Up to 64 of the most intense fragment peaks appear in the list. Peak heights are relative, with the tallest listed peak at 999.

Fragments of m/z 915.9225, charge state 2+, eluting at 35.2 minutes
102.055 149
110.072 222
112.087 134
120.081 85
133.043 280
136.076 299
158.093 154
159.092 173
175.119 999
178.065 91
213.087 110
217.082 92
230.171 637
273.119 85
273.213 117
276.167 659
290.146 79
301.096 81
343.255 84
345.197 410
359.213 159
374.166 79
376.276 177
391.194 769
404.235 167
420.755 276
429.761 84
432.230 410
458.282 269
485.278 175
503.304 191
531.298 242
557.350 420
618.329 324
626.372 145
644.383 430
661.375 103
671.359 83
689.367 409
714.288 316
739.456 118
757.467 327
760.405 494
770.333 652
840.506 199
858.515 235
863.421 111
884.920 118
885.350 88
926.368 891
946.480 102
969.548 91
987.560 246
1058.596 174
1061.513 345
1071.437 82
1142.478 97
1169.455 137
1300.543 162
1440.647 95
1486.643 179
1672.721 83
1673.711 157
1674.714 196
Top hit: [TMT6plex]-DSVSAAWDTYDTDR 0.99
Mods: a TMT 6/10/11-plex tag on the N-terminus | Intensity explained: 52% | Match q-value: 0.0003 | Order not fixed by the main ion series: T9-D11
Identified fragments: 175.119: y1 | 290.146: y2 | 391.194: y3 | 770.333: y6 | 1071.437: y8 | 1142.478: y9 | 1300.543: y11 | 1486.643: y13 | 345.197: b1 | 432.230: b2 | 531.298: b3 | 618.329: b4 | 689.367: b5 | 760.405: b6 | 946.480: b7 | 1061.513: b8 | 1440.647: b11 | 158.093: y1-NH3 | 273.119: y2-NH3 | 374.166: y3-NH3 | 671.359: b5-H2O | 404.235: a2 | 503.304: a3 | 661.375: a5 | 217.082: int(DT) | 112.087: immonium R-NH3 | 136.076: immonium Y | 159.092: immonium W | 230.171: tag ion
Likely co-fragmented peptide: [TMT6plex]-EVVSLTEAC[Carbamidomethyl]C[Carbamidomethyl]AEGADPDC[Carbamidomethyl]YDTR, 3+, precursor 916.40. Ions: 276.167: y2 | 458.282: b2 | 557.350: b3 | 644.383: b4 | 714.288: y5 | 757.467: b5 | 858.515: b6 | 926.368: y7 | 987.560: b7 | 1058.596: b8 | 1169.455: y10

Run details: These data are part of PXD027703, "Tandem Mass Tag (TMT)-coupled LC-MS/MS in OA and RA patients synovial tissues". The sample was taken from Homo sapiens. The sample: run type: fraction series; material: synovial tissue; mixed groups: rheumatoid arthritis pools and osteoarthritis pools; extract: high pH reversed-phase peptide fraction. Proteolytic enzyme: trypsin. How were the spectra acquired? On Q Exactive, using HCD.